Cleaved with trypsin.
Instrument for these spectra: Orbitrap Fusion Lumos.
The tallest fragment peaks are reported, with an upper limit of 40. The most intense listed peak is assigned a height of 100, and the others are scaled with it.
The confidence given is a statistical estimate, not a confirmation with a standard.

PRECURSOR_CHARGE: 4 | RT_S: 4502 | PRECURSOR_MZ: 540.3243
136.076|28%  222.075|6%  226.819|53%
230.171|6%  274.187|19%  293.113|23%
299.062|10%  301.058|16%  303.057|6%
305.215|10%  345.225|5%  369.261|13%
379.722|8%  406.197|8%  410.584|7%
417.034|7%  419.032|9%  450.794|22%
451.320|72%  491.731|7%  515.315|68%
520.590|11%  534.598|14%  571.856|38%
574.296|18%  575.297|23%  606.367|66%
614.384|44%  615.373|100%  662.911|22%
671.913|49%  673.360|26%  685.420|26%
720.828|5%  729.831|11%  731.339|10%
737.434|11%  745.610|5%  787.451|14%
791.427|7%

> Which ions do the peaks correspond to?
451.320 is y1 +K[TMTpro]; 614.384 is y2 +Y; 685.420 is y3 +A; 369.261 is b1^2 +[TMTpro]-K[TMTpro]; 450.794 is b2^2 +Y; 515.315 is b3^2 +E; 571.856 is b4^2 +I; 615.373 is b5^2 +S; 671.913 is b6^2 +L; 737.434 is b7^2 +M; 606.367 is b5-H2O^2; 662.911 is b6-H2O^2; 293.113 is YE internal; 406.197 is YEI internal; 136.076 is Imm-Y; 305.215 is intact tag

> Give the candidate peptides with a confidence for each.
[TMTpro]-K[TMTpro]YEISLMAYK[TMTpro]
Confidence: 99%

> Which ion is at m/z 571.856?
The ion b4^2 accounts for m/z 571.856: the first 4 residues (KYEI), charge 2+.

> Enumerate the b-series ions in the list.
b1, b2, b3, b4, b5, b6 and b7.

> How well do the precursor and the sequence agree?
Calculated m/z: 540.3245; error: -0.4 ppm.

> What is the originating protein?
Probable O-linked GlcNAc transferase (Bd3840, Q6MGT2), residues 393 to 402.